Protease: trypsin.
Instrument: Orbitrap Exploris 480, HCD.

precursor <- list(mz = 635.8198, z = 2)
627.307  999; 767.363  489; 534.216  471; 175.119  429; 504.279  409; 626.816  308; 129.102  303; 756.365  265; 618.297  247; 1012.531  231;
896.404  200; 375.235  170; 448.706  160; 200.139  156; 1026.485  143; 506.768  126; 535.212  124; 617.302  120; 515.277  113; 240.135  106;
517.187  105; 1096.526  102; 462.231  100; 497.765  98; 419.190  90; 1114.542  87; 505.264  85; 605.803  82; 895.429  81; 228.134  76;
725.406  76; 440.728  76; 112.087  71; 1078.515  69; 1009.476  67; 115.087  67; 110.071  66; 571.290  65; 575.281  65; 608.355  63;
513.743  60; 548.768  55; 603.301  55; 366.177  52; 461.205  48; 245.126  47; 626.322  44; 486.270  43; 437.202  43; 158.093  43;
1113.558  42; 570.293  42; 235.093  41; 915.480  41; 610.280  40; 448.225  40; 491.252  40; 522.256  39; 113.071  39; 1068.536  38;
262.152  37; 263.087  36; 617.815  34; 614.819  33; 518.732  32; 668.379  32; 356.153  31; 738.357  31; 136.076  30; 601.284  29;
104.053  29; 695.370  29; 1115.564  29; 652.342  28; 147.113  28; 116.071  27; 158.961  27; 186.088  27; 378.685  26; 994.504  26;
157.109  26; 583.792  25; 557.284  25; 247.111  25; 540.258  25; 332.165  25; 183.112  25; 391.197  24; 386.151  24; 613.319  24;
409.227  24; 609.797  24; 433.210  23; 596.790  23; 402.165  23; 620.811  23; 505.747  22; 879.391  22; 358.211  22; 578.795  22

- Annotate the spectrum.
  627.307 (precursor-NH3²⁺), 767.363 (b6), 175.119 (y1), 504.279 (y4), 626.816 (precursor-H2O²⁺), 756.365 (y6), 896.404 (b7), 375.235 (y3), 448.706 (b7²⁺), 200.139 (a2), 1026.485 (y8-NH3), 515.277 (b4), 1096.526 (b9), 895.429 (y7-NH3), 228.134 (b2), 112.087 (immonium R-NH3), 1078.515 (b9-H2O), 110.071 (immonium H), 513.743 (y8-NH3²⁺), 548.768 (b9²⁺), 245.126 (y2-NH3), 486.270 (y4-H2O), 158.093 (y1-NH3), 448.225 (y7-NH3²⁺), 522.256 (y8²⁺), 262.152 (y2), 738.357 (y6-H2O), 104.053 (immonium M), 652.342 (b5), 378.685 (y6²⁺), 157.109 (y1-H2O), 358.211 (y3-NH3), 578.795 (y9²⁺)

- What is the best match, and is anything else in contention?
  NLMRHDELSR, probability 0.99

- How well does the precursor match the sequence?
  Referenced to the computed m/z of 635.8197, the error is +0.2 ppm.

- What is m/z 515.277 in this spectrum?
  m/z 515.277 is labelled b4, which refers to the first 4 residues (NLMR), charge 1+.